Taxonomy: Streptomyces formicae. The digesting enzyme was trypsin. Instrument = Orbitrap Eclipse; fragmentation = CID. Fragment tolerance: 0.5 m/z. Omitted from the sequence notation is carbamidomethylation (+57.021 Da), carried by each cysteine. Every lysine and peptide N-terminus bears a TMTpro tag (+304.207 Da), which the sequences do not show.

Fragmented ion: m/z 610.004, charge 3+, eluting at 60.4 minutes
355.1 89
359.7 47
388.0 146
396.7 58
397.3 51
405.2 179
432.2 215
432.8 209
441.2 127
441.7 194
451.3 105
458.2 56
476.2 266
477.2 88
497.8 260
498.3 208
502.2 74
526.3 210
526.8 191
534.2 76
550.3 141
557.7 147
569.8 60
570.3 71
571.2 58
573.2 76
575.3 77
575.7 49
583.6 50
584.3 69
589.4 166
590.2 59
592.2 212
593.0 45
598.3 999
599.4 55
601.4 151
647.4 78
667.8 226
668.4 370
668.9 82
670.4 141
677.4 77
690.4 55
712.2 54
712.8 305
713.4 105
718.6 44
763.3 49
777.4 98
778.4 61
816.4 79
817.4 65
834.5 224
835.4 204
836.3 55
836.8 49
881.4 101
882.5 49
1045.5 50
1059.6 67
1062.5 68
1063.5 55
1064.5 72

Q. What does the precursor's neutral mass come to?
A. With 1.00728 as the proton mass, (m/z − 1.00728) × 3 = 1826.990 Da.

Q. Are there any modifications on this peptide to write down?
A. No reportable modification.

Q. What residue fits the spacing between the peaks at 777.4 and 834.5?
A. The observed gap, 57.1, agrees with the residue mass of glycine (G), 57.0.

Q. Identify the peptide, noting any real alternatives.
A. TTTTTALGSTLATER
Assignment confidence: firm

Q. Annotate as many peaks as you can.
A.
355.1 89 ?
359.7 47 ?
388.0 146 ?
396.7 58 ?
397.3 51 ?
405.2 179 y3
432.2 215 ?
432.8 209 ?
441.2 127 ?
441.7 194 ?
451.3 105 ?
458.2 56 y4-H2O
476.2 266 y4
477.2 88 y4 iso1
497.8 260 b7²⁺
498.3 208 ?
502.2 74 ?
526.3 210 b8²⁺
526.8 191 ?
534.2 76 ?
550.3 141 ?
557.7 147 ?
569.8 60 b9²⁺
570.3 71 ?
571.2 58 ?
573.2 76 ?
575.3 77 ?
575.7 49 ?
583.6 50 ?
584.3 69 ?
589.4 166 y5
590.2 59 ?
592.2 212 ?
593.0 45 ?
598.3 999 ?
599.4 55 ?
601.4 151 ?
647.4 78 ?
667.8 226 ?
668.4 370 ?
668.9 82 ?
670.4 141 ?
677.4 77 ?
690.4 55 y6
712.2 54 ?
712.8 305 b12²⁺
713.4 105 ?
718.6 44 ?
763.3 49 ?
777.4 98 y7
778.4 61 y7 iso1
816.4 79 ?
817.4 65 ?
834.5 224 y8
835.4 204 ?
836.3 55 ?
836.8 49 ?
881.4 101 b6
882.5 49 b6 iso1
1045.5 50 ?
1059.6 67 ?
1062.5 68 ?
1063.5 55 ?
1064.5 72 ?

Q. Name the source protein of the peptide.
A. CobQ/CobB/MinD/ParA nucleotide binding domain-containing protein (KY5_5862c, A0A291QGF3), residues 707 to 721 (not unique: other genes encoding it, 1).

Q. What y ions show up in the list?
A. y3, y4, y5, y6, y7 and y8.

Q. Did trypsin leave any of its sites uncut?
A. Missed sites: 0.

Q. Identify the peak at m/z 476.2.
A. Peak m/z 476.2 -> y4: the last 4 residues (ATER), charge 1+.